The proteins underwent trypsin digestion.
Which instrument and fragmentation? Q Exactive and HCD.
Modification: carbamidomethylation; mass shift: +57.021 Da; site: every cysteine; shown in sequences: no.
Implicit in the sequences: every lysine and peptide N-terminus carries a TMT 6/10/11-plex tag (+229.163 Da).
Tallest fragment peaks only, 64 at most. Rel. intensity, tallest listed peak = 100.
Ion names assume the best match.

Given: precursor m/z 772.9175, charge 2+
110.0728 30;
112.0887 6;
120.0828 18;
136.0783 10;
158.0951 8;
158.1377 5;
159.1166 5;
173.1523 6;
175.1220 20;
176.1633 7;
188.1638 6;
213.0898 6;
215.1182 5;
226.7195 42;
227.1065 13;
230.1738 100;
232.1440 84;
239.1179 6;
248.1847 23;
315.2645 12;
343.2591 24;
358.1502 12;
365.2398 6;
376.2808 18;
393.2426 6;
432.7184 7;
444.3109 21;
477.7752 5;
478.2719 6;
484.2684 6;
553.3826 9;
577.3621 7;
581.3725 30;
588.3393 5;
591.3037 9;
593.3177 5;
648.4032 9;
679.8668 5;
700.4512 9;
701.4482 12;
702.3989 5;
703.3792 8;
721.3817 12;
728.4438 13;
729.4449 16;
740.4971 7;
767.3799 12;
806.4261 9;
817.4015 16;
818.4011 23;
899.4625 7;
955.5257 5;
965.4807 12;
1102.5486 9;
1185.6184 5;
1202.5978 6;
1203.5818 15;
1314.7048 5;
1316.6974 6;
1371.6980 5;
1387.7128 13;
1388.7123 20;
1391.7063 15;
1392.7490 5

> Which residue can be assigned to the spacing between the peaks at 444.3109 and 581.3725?
The peaks are 137.0616 apart, matching histidine (H) with residue mass 137.0589.

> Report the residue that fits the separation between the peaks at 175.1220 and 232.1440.
That is a gap of 57.0220, so it matches glycine (G) (residue mass 57.0215).

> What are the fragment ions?
y1 = 175.1220 | y2 = 232.1440 | y5 = 591.3037 | y7 = 817.4015 | b1 = 343.2591 | b2 = 444.3109 | b3 = 581.3725 | b4 = 728.4438 | b6^2 = 477.7752 | y1-17 = 158.0951 | y2-17 = 215.1182 | a1 = 315.2645 | a3 = 553.3826 | a4 = 700.4512 | internal-PEM = 358.1502 | imm H = 110.0728 | imm R-17 = 112.0887 | imm F = 120.0828 | whole tag = 230.1738

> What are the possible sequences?
LTHFPEMLDGR - very strong, 99%

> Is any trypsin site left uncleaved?
Zero.

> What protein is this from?
(thale cress) hypothetical protein (AT9943_LOCUS8524, A0A7G2EHA6), residues 121 to 131 (shared; other genes: 3).

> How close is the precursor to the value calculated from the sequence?
m/z calculated: 772.9083. Resulting error: +11.9 ppm.